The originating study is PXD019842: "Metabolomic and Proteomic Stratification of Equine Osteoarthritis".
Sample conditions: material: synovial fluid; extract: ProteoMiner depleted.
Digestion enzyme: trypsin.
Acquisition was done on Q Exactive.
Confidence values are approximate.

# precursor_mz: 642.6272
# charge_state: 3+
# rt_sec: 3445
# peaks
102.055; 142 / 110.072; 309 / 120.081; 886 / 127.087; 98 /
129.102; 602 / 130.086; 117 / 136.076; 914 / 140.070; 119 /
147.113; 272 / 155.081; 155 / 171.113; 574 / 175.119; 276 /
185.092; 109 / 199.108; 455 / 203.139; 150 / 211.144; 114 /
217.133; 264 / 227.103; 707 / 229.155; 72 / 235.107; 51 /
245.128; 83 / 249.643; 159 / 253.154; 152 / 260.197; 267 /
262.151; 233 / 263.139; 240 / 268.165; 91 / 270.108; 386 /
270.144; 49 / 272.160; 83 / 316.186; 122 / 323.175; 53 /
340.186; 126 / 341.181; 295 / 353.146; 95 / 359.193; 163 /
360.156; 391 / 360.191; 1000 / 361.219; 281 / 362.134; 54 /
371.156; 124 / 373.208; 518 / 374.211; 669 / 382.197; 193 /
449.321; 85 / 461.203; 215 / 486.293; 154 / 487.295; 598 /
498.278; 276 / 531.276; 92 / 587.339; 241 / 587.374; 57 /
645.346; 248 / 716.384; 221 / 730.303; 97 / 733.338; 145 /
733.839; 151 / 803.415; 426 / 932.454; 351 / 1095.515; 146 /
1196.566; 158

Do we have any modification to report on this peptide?
Nope.

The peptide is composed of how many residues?
The peptide has 17 residues.

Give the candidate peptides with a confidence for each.
TPFDPGDTYESAFHVSR
Match probability: 0.99

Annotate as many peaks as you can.
102.06	immonium E
110.07	immonium H
120.08	immonium F
127.09	internal PG-CO
136.08	immonium Y
155.08	internal PG
171.11	a2
175.12	y1
199.11	b2
217.13	internal PF-CO
245.13	internal PF
249.64	y4++
262.15	y2
270.11	internal DPG
323.18	y5++
360.16	internal PFD
361.22	y3
371.16	internal PGDT
461.20	b4
498.28	y4
645.35	y5
716.38	y6
730.30	b7
733.34	y13++
733.84	y13++ M+1
803.42	y7
932.45	y8
1095.52	y9
1196.57	y10